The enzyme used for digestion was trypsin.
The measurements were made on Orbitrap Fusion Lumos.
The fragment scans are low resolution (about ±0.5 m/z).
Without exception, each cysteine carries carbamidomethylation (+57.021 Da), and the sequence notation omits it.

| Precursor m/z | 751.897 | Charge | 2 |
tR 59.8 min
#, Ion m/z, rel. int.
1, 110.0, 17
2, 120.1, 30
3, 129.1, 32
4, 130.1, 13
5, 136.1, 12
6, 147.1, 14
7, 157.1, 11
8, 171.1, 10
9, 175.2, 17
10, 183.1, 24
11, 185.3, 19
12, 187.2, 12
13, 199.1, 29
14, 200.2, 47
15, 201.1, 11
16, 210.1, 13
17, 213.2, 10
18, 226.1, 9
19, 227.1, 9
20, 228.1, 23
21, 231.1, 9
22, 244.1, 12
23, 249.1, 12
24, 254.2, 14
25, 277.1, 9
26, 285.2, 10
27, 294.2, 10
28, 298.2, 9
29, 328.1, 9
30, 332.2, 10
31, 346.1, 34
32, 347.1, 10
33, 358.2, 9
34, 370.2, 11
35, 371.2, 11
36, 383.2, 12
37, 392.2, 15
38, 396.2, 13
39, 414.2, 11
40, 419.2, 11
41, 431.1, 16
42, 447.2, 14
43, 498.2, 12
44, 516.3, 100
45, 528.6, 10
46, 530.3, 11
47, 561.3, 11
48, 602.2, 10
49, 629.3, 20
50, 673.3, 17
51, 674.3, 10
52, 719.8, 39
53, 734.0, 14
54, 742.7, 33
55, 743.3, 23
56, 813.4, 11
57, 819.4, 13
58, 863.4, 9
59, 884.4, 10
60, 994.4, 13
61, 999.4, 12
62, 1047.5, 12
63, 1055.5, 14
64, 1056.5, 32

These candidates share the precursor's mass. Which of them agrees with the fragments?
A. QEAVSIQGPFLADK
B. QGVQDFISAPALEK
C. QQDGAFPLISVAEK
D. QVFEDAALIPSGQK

Select D (QVFEDAALIPSGQK). How many b and y ions match? 2 for A, 4 for B, 2 for C and 10 for D.

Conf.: 0.99
Fragment annotation: 120.1 Imm-F, 129.1 y1-H2O, 147.1 y1, 200.2 a2, 210.1 b2-H2O, 228.1 b2, 332.2 y3, 358.2 b3-NH3, 419.2 y4, 498.2 y5-H2O, 516.3 y5, 602.2 b5-NH3, 629.3 y6, 673.3 b6-NH3, 674.3 b6-NH3 13C, 742.7 p-H2O²⁺, 813.4 y8, 884.4 y9, 999.4 y10